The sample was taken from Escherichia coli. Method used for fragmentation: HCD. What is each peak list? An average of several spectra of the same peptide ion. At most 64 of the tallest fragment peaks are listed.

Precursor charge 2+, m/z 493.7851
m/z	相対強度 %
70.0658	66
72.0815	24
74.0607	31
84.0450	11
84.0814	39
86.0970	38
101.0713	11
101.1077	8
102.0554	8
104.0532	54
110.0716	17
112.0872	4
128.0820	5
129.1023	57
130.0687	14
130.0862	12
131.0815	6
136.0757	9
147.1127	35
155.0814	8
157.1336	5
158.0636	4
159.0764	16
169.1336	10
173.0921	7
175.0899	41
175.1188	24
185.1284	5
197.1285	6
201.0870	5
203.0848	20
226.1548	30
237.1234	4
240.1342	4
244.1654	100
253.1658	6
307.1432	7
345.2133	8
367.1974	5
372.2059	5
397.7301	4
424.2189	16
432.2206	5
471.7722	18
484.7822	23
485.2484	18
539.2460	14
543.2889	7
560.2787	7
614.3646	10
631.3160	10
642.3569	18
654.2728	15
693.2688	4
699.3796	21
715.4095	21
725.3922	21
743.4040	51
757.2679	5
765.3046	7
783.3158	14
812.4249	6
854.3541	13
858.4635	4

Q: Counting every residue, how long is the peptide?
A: 9 residues.

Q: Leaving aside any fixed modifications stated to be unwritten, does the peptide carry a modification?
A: None.

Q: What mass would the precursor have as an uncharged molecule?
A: Taking the proton mass 1.00728 off the m/z and then multiplying by 2 gives 985.556 Da.

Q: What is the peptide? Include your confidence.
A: {"IRGESVTPK": 0.99}

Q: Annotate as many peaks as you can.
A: 70.07 [P immonium], 72.08 [V immonium], 74.06 [T immonium], 84.05 [E-H2O immonium], 84.08 [K-NH3 immonium], 86.10 [L/I immonium], 101.11 [K immonium], 102.06 [E immonium], 112.09 [R-NH3 immonium], 129.10 [y1-H2O], 130.09 [y1-NH3], 147.11 [y1], 226.15 [y2-H2O], 244.17 [y2], 253.17 [b2-NH3], 345.21 [y3], 372.21 [b7(2+)], 484.78 [precursor-H2O(2+)], 543.29 [b5], 614.36 [a6], 642.36 [b6], 715.41 [a7], 725.39 [b7-H2O], 743.40 [b7]

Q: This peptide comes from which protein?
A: HTH-type transcriptional regulator GntR (gntR, P0ACP5), residues 309 to 317.

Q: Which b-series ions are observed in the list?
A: b5, b6 and b7.